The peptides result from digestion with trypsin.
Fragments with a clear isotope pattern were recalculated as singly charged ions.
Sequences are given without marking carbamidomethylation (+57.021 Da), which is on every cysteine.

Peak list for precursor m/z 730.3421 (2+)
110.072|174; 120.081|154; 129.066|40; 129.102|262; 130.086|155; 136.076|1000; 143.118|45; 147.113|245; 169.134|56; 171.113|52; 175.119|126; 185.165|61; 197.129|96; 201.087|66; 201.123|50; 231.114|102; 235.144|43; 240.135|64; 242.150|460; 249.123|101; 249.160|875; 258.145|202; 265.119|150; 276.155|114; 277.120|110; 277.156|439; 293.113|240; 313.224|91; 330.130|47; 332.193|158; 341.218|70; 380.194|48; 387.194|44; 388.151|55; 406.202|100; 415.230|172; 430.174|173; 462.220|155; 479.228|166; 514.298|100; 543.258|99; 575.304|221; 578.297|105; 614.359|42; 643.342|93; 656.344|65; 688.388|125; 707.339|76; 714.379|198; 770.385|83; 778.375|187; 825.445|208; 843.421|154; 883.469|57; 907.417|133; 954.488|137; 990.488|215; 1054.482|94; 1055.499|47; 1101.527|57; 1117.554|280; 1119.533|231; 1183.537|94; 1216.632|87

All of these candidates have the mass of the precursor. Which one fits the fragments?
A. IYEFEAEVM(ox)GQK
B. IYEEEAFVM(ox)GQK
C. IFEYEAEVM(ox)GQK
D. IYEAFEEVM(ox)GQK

Answer: A

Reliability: 99%
Explained peaks:
immonium F	120.081
y1-H2O	129.102
y1-NH3	130.086
immonium Y	136.076
y1	147.113
int(EA)	201.087
int(EF-CO)	249.123
a2	249.160
y2-NH3	258.145
int(YE-CO)	265.119
int(EF)	277.120
b2	277.156
int(YE)	293.113
int(EAE)	330.130
y3	332.193
b3	406.202
y4-CH4SO	415.230
y4	479.228
y5-CH4SO	514.298
y5	578.297
y6-CH4SO	643.342
y6	707.339
y7-CH4SO	714.379
y7	778.375
y8-CH4SO	843.421
y8	907.417
y9-CH4SO	990.488
y9	1054.482
y10-CH4SO	1119.533
y10	1183.537